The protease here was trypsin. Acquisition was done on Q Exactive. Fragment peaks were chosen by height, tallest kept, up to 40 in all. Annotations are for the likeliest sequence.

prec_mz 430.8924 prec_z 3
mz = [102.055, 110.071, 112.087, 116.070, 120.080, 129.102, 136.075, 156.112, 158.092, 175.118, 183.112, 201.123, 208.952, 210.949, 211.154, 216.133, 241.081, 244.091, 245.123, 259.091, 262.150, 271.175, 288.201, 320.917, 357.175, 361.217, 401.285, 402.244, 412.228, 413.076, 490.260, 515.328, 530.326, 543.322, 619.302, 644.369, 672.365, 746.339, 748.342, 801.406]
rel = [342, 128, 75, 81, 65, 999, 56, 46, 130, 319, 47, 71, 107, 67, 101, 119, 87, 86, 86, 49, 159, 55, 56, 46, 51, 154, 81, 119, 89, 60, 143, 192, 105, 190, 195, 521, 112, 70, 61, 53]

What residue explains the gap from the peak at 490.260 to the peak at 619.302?
A residue mass of 129.043, that of glutamate (E), matches the observed gap of 129.042.

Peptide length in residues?
It contains 11 residues.

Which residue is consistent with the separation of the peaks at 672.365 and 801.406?
With a residue mass of 129.043, glutamate (E) matches the gap of 129.041.

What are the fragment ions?
175.118 y1, 262.150 y2, 361.217 y3, 490.260 y4, 619.302 y5, 748.342 y6, 543.322 b5, 672.365 b6, 801.406 b7, 158.092 y1-NH3, 245.123 y2-NH3, 120.080 b2-NH3^2, 412.228 b4-H2O, 515.328 a5, 644.369 a6, 102.055 E immonium, 112.087 R-NH3 immonium

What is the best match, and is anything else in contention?
1. RVSSLEEEVSR, probability 0.99

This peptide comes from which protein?
Uncharacterized protein (Bm12386, A0A4E9F1V6), residues 916 to 926 (other genes whose proteins hold it: 1).

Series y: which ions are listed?
y1, y2, y3, y4, y5 and y6.

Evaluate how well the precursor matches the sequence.
Calc. m/z 430.8931, error -1.7 ppm.

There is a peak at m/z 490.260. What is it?
m/z 490.260 is assigned as y4, that is, the last 4 residues (EVSR), charge 1+.